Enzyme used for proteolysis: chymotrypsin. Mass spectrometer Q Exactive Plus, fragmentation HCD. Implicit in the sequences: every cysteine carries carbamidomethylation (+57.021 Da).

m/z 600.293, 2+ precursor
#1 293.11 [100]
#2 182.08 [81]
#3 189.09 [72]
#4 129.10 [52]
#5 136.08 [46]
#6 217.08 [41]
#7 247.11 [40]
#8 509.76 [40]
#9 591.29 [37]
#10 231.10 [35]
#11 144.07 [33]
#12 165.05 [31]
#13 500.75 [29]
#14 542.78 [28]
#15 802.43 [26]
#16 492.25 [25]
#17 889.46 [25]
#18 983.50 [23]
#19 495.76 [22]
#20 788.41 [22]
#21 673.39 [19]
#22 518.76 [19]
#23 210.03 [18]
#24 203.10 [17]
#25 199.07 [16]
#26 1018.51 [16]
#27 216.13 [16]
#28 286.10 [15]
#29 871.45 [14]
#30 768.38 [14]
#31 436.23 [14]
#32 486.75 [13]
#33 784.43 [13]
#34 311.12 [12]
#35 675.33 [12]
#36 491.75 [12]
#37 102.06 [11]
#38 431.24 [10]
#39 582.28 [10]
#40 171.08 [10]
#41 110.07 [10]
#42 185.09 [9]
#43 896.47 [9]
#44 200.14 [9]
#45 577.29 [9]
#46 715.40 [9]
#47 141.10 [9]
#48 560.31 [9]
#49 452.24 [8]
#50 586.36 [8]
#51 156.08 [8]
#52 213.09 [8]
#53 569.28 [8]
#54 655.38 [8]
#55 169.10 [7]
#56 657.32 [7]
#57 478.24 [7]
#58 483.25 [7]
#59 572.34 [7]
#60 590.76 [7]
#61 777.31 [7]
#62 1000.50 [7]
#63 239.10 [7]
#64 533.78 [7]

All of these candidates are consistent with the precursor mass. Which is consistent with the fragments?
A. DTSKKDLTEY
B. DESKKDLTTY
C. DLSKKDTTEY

The answer is A, DTSKKDLTEY.

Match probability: 99%
Annotation: y2-H2O+ at 293.11, y1+ at 182.08, a2+ at 189.09, Imm-Y at 136.08, b2+ at 217.08, b9++ at 509.76, precursor-H2O++ at 591.29, int TE at 231.10, b9-H2O++ at 500.75, y9++ at 542.78, y8++ at 492.25, b8+ at 889.46, y8+ at 983.50, b7+ at 788.41, int TE-CO at 203.10, b2-H2O+ at 199.07, b9+ at 1018.51, int SK at 216.13, b3-H2O+ at 286.10, b8-H2O+ at 871.45, y6+ at 768.38, b8-H2O++ at 436.23, y2+ at 311.12, b6+ at 675.33, Imm-E at 102.06, y7+ at 896.47, b5+ at 560.31, int TE-H2O at 213.09, b6-H2O+ at 657.32, y8-H2O++ at 483.25, b9-H2O+ at 1000.50, y9-H2O++ at 533.78